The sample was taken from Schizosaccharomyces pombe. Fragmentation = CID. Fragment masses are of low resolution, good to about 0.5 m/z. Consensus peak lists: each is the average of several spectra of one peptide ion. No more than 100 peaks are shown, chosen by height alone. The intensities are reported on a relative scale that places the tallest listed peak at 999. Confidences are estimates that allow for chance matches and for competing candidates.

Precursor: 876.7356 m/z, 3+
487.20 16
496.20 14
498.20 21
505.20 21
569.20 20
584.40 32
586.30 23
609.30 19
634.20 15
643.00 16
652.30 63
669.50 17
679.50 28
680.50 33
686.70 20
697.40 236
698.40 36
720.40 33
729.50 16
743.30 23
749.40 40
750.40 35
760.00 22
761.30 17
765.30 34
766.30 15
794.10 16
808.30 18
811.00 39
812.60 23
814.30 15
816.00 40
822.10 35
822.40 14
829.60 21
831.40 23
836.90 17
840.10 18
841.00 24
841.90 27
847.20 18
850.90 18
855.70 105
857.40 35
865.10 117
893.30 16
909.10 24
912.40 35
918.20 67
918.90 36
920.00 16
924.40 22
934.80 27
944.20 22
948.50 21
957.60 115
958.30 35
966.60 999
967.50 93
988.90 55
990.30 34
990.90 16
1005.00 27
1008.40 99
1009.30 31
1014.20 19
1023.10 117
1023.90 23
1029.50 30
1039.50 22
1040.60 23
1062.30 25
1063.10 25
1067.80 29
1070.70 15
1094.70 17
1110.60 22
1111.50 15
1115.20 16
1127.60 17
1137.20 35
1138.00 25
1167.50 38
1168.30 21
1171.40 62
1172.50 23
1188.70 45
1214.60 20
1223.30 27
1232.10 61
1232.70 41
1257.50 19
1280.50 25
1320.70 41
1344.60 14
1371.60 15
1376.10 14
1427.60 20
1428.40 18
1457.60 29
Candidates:
1) AQGVDIIPSNDFSLYDQIM[Oxidation]DHSF - 0.99
Bonds covered: 11 of 22
Species: Schizosaccharomyces pombe
Residues the ladder does not order: A1-V4, D5-I6, P8-D11, F12-L14, D16-Q17, D20-H21
Matched peaks: 505.20 [y4], 652.30 [y5], 765.30 [y6], 1008.40 [y8], 1171.40 [y9], 760.00 [y12++], 966.60 [y16++], 1023.10 [y17++], 1137.20 [y19++], 584.40 [b6], 697.40 [b7], 1110.60 [b11], 1457.60 [b14], 1188.70 [b21++], 1232.10 [b22++], 957.60 [y16-H2O++], 698.40 [b7 M+1], 766.30 [y6 M+1], 1009.30 [y8 M+1], 1111.50 [b11 M+1], 1172.50 [y9 M+1]